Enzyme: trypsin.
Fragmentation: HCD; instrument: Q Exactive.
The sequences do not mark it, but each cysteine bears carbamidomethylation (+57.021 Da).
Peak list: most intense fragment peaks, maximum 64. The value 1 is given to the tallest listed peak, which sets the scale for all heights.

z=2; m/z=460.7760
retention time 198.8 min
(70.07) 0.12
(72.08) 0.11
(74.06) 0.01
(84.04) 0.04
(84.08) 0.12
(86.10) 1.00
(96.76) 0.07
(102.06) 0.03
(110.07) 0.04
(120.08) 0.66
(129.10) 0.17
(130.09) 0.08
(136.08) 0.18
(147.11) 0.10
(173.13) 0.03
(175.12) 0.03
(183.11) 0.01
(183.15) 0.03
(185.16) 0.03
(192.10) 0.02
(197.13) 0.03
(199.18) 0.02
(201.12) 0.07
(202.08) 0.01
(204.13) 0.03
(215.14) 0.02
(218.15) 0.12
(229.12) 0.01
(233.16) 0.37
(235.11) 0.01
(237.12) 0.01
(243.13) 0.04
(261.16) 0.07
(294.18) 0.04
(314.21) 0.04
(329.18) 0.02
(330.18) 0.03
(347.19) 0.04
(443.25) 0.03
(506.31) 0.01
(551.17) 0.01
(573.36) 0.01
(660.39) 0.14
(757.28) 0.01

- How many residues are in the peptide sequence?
  It has 8 residues.

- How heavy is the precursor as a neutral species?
  Evaluating 2 × (m/z − 1.00728) gives 919.537 Da.

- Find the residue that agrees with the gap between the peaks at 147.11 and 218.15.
  The gap comes to 71.04. The residue that fits is alanine (A), residue mass 71.04.

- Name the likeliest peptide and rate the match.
  LFSILEAK, 98%

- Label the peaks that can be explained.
  y1 (147.11), y2 (218.15), y3 (347.19), y5 (573.36), y6 (660.39), b2 (261.16), y1-H2O (129.10), y1-NH3 (130.09), y2-NH3 (201.12), y3-H2O (329.18), y4-NH3 (443.25), b3-H2O (330.18), a2 (233.16), internal-LE-CO (215.14), internal-FS (235.11), internal-LE (243.13), internal-SIL (314.21), immonium E-H2O (84.04), immonium K-NH3 (84.08), immonium L/I (86.10), immonium E (102.06), immonium F (120.08)